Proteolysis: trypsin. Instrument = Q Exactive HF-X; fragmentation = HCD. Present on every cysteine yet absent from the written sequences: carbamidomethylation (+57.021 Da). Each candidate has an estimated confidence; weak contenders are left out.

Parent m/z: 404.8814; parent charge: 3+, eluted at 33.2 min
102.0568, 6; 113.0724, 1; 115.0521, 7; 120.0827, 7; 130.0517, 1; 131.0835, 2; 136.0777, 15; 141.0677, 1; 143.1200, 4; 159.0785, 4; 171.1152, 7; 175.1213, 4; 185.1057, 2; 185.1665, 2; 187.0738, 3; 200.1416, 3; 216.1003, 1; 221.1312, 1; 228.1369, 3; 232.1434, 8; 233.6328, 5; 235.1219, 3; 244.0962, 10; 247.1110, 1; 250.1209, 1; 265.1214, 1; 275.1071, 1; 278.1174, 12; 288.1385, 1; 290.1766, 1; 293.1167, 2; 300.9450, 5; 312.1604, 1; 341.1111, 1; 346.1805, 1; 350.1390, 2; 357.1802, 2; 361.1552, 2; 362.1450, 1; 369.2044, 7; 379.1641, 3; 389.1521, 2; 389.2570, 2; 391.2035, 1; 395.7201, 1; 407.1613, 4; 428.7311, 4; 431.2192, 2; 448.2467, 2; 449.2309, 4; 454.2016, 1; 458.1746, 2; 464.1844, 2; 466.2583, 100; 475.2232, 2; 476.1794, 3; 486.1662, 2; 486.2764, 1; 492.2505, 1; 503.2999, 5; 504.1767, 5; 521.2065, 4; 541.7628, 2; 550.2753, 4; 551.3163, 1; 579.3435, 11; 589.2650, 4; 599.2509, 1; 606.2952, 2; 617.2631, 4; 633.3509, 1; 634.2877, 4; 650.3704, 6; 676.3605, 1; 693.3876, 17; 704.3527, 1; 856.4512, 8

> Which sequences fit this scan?
1. IGGEYNIPHGR	99%

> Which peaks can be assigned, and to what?
102.06 → imm(E)
115.05 → GG internal
136.08 → imm(Y)
143.12 → a2
159.08 → GE-CO internal
171.12 → b2
175.12 → y1
185.11 → y3++
187.07 → GE internal
200.14 → a3
228.14 → b3
232.14 → y2
233.63 → y4++
235.12 → PH internal
244.10 → GGE internal
250.12 → YN-CO internal
265.12 → EY-CO internal
275.11 → EY-H2O internal
278.12 → YN internal
290.18 → y5++
293.12 → EY internal
350.14 → GEY internal
357.18 → b4
369.20 → y3
389.15 → EYN-H2O internal
391.20 → YNI internal
407.16 → EYN internal
428.73 → y7++
448.25 → y4-H2O
449.23 → y4-NH3
464.18 → GEYN internal
466.26 → y4
541.76 → y10-NH3++
550.28 → y10++
579.34 → y5
606.30 → a6
617.26 → b6-NH3
634.29 → b6
676.36 → y6-NH3
693.39 → y6
856.45 → y7

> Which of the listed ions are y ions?
y1, y2, y3, y4, y5, y6, y7 and y10.

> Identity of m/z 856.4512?
That's y7 at m/z 856.4512, in other words the last 7 residues (YNIPHGR), charge 1+.

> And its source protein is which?
Aldehyde-alcohol dehydrogenase (CKN69_12380, A0A2R8A1J6, Carnobacterium divergens), residues 734 to 744 (other genes whose proteins hold it: 2).

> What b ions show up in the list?
b2, b3, b4 and b6.